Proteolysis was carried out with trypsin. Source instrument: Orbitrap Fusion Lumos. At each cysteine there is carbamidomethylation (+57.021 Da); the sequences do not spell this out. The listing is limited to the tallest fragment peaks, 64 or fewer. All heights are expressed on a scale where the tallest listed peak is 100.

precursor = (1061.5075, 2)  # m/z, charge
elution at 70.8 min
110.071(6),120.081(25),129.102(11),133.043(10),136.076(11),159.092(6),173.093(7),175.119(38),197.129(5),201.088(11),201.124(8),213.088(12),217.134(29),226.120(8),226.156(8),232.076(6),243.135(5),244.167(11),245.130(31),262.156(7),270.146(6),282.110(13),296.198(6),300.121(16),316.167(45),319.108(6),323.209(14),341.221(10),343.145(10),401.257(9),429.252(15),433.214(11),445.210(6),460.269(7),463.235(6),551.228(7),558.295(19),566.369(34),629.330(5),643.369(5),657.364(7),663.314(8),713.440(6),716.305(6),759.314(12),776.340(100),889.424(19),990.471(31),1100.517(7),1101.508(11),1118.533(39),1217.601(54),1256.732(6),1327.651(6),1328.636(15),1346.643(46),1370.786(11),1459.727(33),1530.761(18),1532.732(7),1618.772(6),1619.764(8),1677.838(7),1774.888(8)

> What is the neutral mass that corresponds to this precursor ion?
Result 2121.000 Da; calc: (m/z − 1.00728) × 2.

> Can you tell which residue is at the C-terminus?
R, that is, arginine.

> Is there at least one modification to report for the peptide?
None.

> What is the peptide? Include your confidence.
1) AEFPFALEVQTLPQTCDR - 90%

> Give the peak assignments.
776.340 → y6
1217.601 → y10
1346.643 → y11
316.167 → int. PFA
1118.533 → y9
175.119 → y1
1459.727 → y12
990.471 → y8
245.130 → int. FP
217.134 → int. FP-CO
120.081 → imm. F
558.295 → int. PFALE
889.424 → y7
1530.761 → y13
1328.636 → y11-H2O
429.252 → int. PFAL
759.314 → y6-NH3
1101.508 → y9-NH3
201.088 → b2
133.043 → imm. C(cam)
1774.888 → y15
663.314 → b6
226.120 → int. PQ
1100.517 → y9-H2O
551.228 → y4
1677.838 → y14
657.364 → int. PFALEV
173.093 → a2
463.235 → int. FPFA
445.210 → b4
243.135 → int. LE

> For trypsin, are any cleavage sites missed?
No missed cleavages.

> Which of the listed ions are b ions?
b2, b4 and b6.